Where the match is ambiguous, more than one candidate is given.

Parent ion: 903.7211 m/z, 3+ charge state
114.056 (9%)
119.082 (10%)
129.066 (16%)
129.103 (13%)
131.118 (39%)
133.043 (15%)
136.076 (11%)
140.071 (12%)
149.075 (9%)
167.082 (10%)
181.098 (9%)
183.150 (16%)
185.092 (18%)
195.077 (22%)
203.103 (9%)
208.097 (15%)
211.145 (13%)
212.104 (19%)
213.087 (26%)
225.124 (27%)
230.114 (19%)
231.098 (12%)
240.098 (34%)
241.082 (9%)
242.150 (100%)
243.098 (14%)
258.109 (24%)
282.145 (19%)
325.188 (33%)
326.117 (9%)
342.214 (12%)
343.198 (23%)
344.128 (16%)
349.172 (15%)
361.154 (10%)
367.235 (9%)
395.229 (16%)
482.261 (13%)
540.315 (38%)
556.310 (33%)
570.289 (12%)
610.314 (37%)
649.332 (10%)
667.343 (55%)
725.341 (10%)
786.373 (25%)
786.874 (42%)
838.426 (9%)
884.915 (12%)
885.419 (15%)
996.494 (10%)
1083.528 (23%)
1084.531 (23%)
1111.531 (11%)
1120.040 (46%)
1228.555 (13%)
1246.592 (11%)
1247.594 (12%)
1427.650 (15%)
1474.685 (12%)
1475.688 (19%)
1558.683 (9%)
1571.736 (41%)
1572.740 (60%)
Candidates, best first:
1. ETMC[+57.0215]SSMNPIMAQC[+57.0215]FDKSELSDK [90%]
Modifications: carbamidomethylation on C4 and carbamidomethylation on C14 | Theoretical neutral mass: 2708.1260 Da | Cleavages seen: 6 of 22 | From protein: Unconventional myosin-Ic (Myo1c, Q9WTI7) | Observed mass: 2708.141 Da | Residues whose order the peaks leave open: E1-T2, M3-N8, P9-I10, A12-Q13, C14-L20, S21-K23
Fragment assignments: 129.103 [y1-H2O+], 133.043 [imm C(cam)], 203.103 [a2+], 213.087 [b2-H2O+], 231.098 [b2+], 344.128 [b3-H2O+], 349.172 [y3+], 884.915 [y15++], 885.419 [y15++ 13C], 1228.555 [y10+], 1427.650 [y12+], 1558.683 [y13+]

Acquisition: This sample is of Mus musculus origin. Recorded for this sample: strain: C57BL/6J; material: isolated lung alveolar type 2 cells; genotype: Sftpc I73T knock-in with Emc3 deletion in AT2 cells (I73T/CreERT;Emc3 flox/flox). Peptides were produced with trypsin as the protease. Mass spectrometer: Q Exactive HF. Fragmentation method: HCD.